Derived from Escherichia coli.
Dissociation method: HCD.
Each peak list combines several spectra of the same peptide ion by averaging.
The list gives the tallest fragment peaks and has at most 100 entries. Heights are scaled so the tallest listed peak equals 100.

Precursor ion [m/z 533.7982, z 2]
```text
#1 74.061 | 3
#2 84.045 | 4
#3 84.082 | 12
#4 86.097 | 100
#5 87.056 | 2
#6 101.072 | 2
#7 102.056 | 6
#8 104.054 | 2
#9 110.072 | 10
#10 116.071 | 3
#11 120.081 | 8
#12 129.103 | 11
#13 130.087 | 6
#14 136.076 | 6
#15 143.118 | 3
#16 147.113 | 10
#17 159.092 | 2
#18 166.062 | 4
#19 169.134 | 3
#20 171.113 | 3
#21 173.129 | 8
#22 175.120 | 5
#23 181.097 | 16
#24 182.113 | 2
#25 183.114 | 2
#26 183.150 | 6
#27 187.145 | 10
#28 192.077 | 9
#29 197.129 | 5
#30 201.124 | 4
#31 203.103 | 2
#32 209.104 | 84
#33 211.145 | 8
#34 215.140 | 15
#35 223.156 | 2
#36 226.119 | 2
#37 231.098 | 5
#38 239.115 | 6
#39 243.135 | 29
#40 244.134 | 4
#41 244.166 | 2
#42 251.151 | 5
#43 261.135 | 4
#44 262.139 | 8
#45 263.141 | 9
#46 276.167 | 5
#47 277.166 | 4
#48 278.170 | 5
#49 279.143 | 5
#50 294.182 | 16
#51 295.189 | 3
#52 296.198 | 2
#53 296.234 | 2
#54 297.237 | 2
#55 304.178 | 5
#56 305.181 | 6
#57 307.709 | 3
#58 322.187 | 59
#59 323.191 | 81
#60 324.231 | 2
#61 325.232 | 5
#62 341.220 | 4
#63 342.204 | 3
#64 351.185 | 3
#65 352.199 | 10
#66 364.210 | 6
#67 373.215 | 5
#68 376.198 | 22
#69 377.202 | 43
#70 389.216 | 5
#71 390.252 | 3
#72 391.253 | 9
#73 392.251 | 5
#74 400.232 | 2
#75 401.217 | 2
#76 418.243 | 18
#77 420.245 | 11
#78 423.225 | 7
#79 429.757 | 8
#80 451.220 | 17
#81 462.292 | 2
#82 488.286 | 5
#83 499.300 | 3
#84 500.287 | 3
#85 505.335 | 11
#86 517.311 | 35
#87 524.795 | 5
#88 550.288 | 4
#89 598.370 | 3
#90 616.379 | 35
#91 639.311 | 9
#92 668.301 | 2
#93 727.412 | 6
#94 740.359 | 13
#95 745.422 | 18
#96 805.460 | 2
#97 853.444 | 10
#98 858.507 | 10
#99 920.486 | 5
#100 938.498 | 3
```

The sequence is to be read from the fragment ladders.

The precursor at m/z 533.7982, charge 2+, has a neutral mass of 1065.582 Da.

y-ion ladder, read starting at the C-terminus, from H2O plus a proton (19.018):
y1 147.113: +128.095 = K
y2 262.139: +115.026 = D
y3 418.243: +156.104 = R
y4 517.311: +99.068 = V
y5 616.379: +99.068 = V
y6 745.422: +129.043 = E
y7 858.507: +113.085 = L/I
Step from the final y ion to the whole peptide (MH+): 208.08 = a mass that would fit A + H

Here is the b series, read from the N-terminus and starting from a proton (1.007):
b ion 451.220: +450.213 = a gap, left open
b ion 550.288: +99.068 = V
b ion 805.460: +255.172 = a mass that would fit R + V
b ion 920.486: +115.026 = D
From the last b ion up to MH+ less water: 128.09 = K

Reading, N- to C-terminus: [208.08]LEVVRDK (unresolved stretches are given as masses). L is written for L/I.

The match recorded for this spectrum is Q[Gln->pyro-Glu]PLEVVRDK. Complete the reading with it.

Q[Gln->pyro-Glu]P accounts for the 208.08 gap (calc. 208.085).
The whole peptide comes to 1065.582 Da, against 1065.582 measured.

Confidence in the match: 0.99
Identified fragments: 147.11 [y1] | 262.14 [y2] | 418.24 [y3] | 517.31 [y4] | 616.38 [y5] | 745.42 [y6] | 373.22 [y6^2] | 858.51 [y7] | 429.76 [y7^2] | 451.22 [b4] | 550.29 [b5] | 805.46 [b7] | 920.49 [b8] | 129.10 [y1-18] | 130.09 [y1-17] | 244.13 [y2-18] | 400.23 [y3-18] | 401.22 [y3-17] | 499.30 [y4-18] | 500.29 [y4-17] | 598.37 [y5-18] | 727.41 [y6-18] | 364.21 [y6-18^2] | 84.05 [a1] | 181.10 [a2] | 294.18 [a3] | 423.23 [a4] | 524.80 [parent-18^2] | 183.15 [internal PL-28] | 211.15 [internal PL] | 215.14 [internal LE-28] | 243.14 [internal LE] | 342.20 [internal LEV] | 84.08 [K-17 immonium] | 86.10 [L/I immonium] | 102.06 [E immonium] | 295.19 [a3 iso1]